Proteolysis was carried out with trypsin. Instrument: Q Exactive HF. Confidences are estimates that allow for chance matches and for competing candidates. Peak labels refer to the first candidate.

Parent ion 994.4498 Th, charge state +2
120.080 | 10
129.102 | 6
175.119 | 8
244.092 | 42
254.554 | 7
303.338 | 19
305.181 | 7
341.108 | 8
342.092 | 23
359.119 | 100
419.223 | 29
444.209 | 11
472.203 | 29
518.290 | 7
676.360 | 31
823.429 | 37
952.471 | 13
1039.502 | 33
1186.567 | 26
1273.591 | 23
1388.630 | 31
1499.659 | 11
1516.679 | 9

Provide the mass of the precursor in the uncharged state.
The calculation (m/z − 1.00728) × 2 returns 1986.885 Da.

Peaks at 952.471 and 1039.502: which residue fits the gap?
The peaks are 87.031 apart, matching serine (S) with residue mass 87.032.

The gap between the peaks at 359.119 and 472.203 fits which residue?
The separation is 113.084, consistent with leucine or isoleucine (L/I) at residue mass 113.084.

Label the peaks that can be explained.
305.181 -> y3 +SAK | 419.223 -> y4 +N | 518.290 -> y5 +V | 676.360 -> y7 +GT | 823.429 -> y8 +F | 952.471 -> y9 +E | 1039.502 -> y10 +S | 1186.567 -> y11 +F | 1273.591 -> y12 +S | 1388.630 -> y13 +D | 1516.679 -> y14 +Q | 244.092 -> b2 +DQ | 359.119 -> b3 +D | 472.203 -> b4 +L | 129.102 -> y1-H2O | 1499.659 -> y14-NH3 | 341.108 -> b3-H2O | 342.092 -> b3-NH3 | 444.209 -> a4 | 120.080 -> imm(F)

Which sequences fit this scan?
DQDLQDSFSEFGTVNSAK 99%